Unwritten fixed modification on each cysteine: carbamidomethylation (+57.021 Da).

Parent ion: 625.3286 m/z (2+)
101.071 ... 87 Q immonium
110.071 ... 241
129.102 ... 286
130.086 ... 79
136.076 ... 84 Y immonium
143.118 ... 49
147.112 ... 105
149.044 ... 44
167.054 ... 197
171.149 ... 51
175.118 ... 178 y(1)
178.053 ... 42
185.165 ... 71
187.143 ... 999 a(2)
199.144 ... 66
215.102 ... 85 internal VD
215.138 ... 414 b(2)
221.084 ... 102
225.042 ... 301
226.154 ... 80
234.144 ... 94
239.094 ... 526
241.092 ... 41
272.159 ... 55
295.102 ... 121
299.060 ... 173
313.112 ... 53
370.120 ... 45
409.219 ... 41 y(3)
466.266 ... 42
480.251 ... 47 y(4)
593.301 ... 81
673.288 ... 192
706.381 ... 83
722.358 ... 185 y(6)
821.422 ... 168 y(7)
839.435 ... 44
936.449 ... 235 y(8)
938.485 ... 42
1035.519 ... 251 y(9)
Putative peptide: TIVDVNQAYAR [near certain]
Mass error: -2.9 ppm
Source protein: Putative Fumarylacetoacetase (NITMOv2_0062, A0A0K2G6M8)
Location: 25-35
Organism: Nitrospira moscoviensis
Observed mass: 1248.643 Da

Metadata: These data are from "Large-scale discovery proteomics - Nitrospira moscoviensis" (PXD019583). The sample was taken from Nitrospira moscoviensis. Recorded for this sample: run type: fraction series; strain: M-1; genome: NZ_CP011801.1; material: cells; medium: NOB mineral salts medium with nitrite; setting: membrane bioreactor, steady state; extract: soluble protein fraction, high pH reversed-phase fractionated; fraction: high pH fraction 3. Digested with trypsin. Acquisition was done on Q Exactive.